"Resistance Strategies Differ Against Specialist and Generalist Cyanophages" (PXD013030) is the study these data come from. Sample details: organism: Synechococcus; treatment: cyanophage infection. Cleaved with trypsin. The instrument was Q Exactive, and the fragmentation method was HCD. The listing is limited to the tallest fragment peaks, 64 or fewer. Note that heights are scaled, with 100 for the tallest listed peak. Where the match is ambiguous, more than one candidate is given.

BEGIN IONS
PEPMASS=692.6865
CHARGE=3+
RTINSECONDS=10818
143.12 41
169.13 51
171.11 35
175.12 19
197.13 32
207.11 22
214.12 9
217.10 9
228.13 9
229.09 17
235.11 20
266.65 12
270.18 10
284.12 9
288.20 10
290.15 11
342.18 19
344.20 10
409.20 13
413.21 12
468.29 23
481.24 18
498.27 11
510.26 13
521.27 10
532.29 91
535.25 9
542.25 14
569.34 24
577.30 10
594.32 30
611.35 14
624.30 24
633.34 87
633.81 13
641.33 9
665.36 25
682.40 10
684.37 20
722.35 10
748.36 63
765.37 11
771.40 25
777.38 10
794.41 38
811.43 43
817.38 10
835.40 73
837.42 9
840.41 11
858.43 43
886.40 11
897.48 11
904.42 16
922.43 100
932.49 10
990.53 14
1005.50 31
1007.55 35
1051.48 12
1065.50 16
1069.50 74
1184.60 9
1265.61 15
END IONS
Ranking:
1. GIVNNLAEPVFSSDTPM(ox)IR - 99%
Modified residues: oxidation on M17
Chemical formula: C90H146N24O30S
Intensity explained: 86%
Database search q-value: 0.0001
Stretches of unproven order: G1-I2, A7-E8, P9-V10, P16-M17
What each peak is: 143.12 (a2), 169.13 (internal PV-CO), 171.11 (b2), 175.12 (y1), 197.13 (internal PV), 207.11 (internal FS-CO), 214.12 (internal VN), 217.10 (internal FS-H2O), 228.13 (internal NL), 229.09 (internal NN), 235.11 (internal FS), 266.65 (y4++), 270.18 (b3), 288.20 (y2), 342.18 (internal NNL), 344.20 (internal PVF), 409.20 (y7-H2O++), 413.21 (internal NNLA), 468.29 (y4-CH4SO), 481.24 (b5-NH3), 498.27 (b5), 532.29 (y4), 535.25 (y9++), 569.34 (y5-CH4SO), 594.32 (b6-NH3), 611.35 (b6), 624.30 (y11-H2O++), 633.34 (y5), 665.36 (b7-NH3), 684.37 (y6-CH4SO), 748.36 (y6), 771.40 (y7-CH4SO), 794.41 (b8-NH3), 811.43 (b8), 817.38 (y7-H2O), 835.40 (y7), 858.43 (y8-CH4SO), 904.42 (y8-H2O), 922.43 (y8), 990.53 (b10-NH3), 1005.50 (y9-CH4SO), 1007.55 (b10), 1051.48 (y9-H2O), 1069.50 (y9), 1265.61 (y11)